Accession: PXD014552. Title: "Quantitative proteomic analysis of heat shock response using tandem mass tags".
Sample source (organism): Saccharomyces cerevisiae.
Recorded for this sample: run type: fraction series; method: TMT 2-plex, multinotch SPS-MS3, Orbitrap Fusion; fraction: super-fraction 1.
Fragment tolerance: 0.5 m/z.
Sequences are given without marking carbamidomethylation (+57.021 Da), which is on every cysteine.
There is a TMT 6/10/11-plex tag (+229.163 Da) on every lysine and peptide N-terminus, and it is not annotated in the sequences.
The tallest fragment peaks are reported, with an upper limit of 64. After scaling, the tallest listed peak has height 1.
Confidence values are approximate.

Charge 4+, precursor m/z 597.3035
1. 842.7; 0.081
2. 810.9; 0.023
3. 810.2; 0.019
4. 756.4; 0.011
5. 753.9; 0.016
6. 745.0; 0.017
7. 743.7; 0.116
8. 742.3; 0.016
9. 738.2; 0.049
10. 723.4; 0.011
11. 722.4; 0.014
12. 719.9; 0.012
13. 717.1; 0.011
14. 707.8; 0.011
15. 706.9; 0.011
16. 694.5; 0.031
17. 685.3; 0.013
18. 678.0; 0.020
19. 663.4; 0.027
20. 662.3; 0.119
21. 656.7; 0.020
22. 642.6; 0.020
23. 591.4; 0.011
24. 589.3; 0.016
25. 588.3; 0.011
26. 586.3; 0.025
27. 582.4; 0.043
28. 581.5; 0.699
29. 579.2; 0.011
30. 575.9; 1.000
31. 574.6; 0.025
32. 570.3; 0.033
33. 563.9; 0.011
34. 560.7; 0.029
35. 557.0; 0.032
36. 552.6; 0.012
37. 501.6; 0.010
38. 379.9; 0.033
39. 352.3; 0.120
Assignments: no ion series assigned
Assignment: no peptide assigned
Neutral mass: 2385.185 Da